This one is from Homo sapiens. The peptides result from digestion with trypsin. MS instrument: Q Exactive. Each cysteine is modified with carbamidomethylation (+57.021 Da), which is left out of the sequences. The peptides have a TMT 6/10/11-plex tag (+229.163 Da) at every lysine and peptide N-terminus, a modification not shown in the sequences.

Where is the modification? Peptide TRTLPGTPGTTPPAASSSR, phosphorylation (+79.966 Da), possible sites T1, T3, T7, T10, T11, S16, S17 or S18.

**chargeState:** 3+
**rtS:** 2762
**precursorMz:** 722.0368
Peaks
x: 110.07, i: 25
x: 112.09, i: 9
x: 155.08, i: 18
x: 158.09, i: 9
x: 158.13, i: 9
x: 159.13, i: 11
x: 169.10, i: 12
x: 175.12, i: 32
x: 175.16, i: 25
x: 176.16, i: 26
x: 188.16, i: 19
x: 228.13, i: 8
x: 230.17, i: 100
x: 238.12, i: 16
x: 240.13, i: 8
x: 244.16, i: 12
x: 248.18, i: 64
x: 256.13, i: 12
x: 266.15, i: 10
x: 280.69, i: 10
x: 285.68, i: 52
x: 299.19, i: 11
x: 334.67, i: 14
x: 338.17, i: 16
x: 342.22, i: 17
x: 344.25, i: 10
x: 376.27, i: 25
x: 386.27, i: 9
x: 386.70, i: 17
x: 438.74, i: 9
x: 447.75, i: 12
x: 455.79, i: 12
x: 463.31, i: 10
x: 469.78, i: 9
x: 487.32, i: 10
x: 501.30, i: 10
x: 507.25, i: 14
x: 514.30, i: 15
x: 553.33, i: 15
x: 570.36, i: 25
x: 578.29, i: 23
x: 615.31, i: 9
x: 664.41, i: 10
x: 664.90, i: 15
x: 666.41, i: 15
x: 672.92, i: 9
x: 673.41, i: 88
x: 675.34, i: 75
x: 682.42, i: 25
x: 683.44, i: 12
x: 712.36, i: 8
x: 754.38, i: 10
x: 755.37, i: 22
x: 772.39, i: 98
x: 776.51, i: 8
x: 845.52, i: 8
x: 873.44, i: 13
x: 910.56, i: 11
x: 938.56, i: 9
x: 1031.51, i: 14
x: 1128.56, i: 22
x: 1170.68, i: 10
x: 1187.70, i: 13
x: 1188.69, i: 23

The modification lies on T3, hence TRT[Phospho]LPGTPGTTPPAASSSR. Putting the modification on T3 matches b2^2 at 244.16 and b2 at 487.32; putting it on T1 does not. ion(s): b3^2 at 334.67 and y13^2 at 615.31 | fits: T3 | does not fit: T7. The ions b3^2 at 334.67, y11 at 1031.51 and y12 at 1128.56 fit T3 and not T10.

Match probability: 0.98
Fragment annotation: 112.09: immonium R-NH3 | 155.08: PG internal | 158.09: y1-NH3 | 169.10: PA internal | 175.12: y1 | 230.17: cleaved tag | 238.12: PGT-H2O internal | 240.13: PAA internal | 244.16: b2^2 | 256.13: PGT internal | 266.15: PPA internal | 285.68: b3-H3PO4^2 | 334.67: b3^2 | 338.17: y7^2 | 342.22: b4-H3PO4^2 | 386.70: y8^2 | 469.78: b7-H3PO4^2 | 487.32: b2 | 507.25: y5 | 570.36: b3-H3PO4 | 578.29: y6 | 615.31: y13^2 | 675.34: y7 | 683.44: b4-H3PO4 | 754.38: y8-H2O | 755.37: y8-NH3 | 772.39: y8 | 873.44: y9 | 938.56: b7-H3PO4 | 1031.51: y11 | 1128.56: y12